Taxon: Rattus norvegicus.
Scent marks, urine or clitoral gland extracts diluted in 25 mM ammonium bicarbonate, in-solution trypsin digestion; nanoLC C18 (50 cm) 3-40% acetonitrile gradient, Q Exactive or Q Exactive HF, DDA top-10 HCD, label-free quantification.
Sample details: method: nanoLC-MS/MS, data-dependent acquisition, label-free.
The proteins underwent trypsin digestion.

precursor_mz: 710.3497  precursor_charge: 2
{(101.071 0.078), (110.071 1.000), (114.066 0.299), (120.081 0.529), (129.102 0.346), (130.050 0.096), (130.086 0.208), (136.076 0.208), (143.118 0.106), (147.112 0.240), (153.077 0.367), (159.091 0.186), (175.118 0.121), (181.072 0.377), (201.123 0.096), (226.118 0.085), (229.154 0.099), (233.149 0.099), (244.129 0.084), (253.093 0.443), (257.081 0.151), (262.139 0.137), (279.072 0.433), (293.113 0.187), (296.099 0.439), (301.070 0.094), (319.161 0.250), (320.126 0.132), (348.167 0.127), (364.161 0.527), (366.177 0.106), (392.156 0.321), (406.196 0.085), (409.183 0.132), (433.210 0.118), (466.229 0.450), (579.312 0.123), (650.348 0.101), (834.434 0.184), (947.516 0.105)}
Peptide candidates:
1. [+43.0058]-HDLLTM[+15.9949]AIFGDK (fair, 80%)
2. other (speculative, 20%)
Observed mass: 1418.685 Da
Peak labels:
147.11: y1
262.14: y2
319.16: y3
466.23: y4
579.31: y5
650.35: y6
181.07: b1
296.10: b2
409.18: b3
129.10: y1-H2O
130.09: y1-NH3
244.13: y2-H2O
834.43: y8-CH4SO
947.52: y9-CH4SO
153.08: a1
320.13: int. TM[+15.9949]A
433.21: int. LTM[+15.9949]A
110.07: imm(H)
120.08: imm(F)